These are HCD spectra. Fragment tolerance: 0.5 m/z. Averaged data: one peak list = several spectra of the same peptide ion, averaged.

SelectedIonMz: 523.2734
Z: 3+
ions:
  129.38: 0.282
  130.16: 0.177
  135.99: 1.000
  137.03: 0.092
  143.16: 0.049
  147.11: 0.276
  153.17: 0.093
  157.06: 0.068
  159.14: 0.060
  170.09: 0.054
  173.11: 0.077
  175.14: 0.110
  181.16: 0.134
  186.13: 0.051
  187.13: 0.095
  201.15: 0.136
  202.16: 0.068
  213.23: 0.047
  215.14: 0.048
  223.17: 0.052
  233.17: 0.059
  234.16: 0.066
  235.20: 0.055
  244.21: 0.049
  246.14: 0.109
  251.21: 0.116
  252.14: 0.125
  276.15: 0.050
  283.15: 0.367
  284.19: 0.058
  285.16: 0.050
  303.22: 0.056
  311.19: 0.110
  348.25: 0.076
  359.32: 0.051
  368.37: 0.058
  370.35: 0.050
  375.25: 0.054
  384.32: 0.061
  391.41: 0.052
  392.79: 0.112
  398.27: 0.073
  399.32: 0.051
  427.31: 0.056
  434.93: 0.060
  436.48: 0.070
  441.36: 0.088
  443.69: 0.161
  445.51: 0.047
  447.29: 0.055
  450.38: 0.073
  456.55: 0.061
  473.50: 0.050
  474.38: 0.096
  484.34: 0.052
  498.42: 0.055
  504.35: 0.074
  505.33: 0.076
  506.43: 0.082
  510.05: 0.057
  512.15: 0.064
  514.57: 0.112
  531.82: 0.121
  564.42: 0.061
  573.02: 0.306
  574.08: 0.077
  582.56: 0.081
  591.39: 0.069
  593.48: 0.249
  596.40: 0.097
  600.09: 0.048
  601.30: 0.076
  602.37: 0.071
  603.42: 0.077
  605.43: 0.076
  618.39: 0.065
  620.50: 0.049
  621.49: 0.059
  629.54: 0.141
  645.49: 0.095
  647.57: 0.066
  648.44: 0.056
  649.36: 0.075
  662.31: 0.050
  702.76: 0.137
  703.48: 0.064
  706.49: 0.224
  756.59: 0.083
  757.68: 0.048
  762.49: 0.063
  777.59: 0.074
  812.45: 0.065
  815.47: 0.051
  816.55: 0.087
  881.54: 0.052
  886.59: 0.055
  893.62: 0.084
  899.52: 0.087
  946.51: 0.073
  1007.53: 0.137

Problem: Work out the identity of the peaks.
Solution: 147.11: y1 +K; 246.14: y2 +V; 359.32: y3 +L; 506.43: y4 +F; 593.48: y5 +S; 893.62: y7 +HY; 447.29: y7++; 1007.53: y8 +N; 504.35: y8++; 573.02: y9++ +H; 629.54: y10++ +I; 311.19: b2 +YF; 812.45: b6; 531.82: b8++ +YS; 596.40: b9-H2O++; 283.15: a2; 135.99: imm. Y

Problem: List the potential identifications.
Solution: YFIHNHYSFLVK - 99%